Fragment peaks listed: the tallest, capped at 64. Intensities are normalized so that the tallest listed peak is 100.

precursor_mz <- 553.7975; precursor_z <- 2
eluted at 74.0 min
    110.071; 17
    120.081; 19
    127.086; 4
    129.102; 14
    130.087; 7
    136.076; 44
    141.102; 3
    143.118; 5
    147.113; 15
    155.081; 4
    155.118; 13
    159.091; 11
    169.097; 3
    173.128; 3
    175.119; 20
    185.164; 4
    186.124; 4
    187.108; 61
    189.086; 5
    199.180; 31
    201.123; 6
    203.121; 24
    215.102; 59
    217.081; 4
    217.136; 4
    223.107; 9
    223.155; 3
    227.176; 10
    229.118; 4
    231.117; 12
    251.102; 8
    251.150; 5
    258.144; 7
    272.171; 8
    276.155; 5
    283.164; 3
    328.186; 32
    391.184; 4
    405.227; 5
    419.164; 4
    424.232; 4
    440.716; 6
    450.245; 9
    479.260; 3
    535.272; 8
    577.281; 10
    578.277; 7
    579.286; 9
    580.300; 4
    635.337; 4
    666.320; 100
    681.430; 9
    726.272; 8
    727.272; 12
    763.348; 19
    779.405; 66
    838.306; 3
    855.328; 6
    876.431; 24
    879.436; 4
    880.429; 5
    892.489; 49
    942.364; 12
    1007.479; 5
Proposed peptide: DVLISEFQR (confidence 99%)
Modifications: none; Theoretical neutral mass: 1105.5768 Da; Intensity explained: 54%; Bond coverage: 6 of 8; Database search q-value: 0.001; Precursor neutral mass: 1105.580 Da
Ions assigned:
175.119  y1 +R
450.245  y3 +FQ
579.286  y4 +E
666.320  y5 +S
779.405  y6 +I
892.489  y7 +L
215.102  b2 +DV
328.186  b3 +L
187.108  a2
173.128  int. IS-CO
189.086  int. SE-CO
199.180  int. LI-CO
201.123  int. IS
217.081  int. SE
227.176  int. LI
120.081  Imm-F

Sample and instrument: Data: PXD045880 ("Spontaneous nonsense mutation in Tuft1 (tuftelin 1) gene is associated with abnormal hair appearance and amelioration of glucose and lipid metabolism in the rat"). Material from Rattus norvegicus was analysed. Recorded for this sample: strain: BXH6 recombinant inbred; material: liver; genotype: wild type. enzyme=trypsin. The fragmentation method was HCD, and the measurements were made on Orbitrap Exploris 480.